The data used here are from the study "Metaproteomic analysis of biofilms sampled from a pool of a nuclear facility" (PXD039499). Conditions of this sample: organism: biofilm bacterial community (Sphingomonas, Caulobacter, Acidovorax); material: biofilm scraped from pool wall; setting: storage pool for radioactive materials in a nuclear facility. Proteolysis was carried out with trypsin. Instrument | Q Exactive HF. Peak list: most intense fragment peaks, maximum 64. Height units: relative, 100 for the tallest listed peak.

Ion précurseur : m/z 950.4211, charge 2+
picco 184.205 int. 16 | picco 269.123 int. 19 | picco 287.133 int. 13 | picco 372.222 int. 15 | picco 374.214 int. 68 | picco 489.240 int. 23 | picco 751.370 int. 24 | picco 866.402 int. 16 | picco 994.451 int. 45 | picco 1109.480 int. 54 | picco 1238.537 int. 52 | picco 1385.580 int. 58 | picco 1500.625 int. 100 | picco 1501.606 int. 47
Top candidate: AGTGIDFEDQDYVDAGAR
Conf.: confident
Modifications: none; Chemical formula: C80H118N22O32; Monoisotopic mass: 1898.8282 Da; Bonds covered: 10 of 17; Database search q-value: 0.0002; Precursor neutral mass: 1898.828 Da; Order not shown by the fragments: A1-G4, Y12-V13, A15-R18
Assignments: 374.214 y4 | 489.240 y5 | 751.370 y7 | 866.402 y8 | 994.451 y9 | 1109.480 y10 | 1238.537 y11 | 1385.580 y12 | 1500.625 y13 | 287.133 b4 | 269.123 b4-18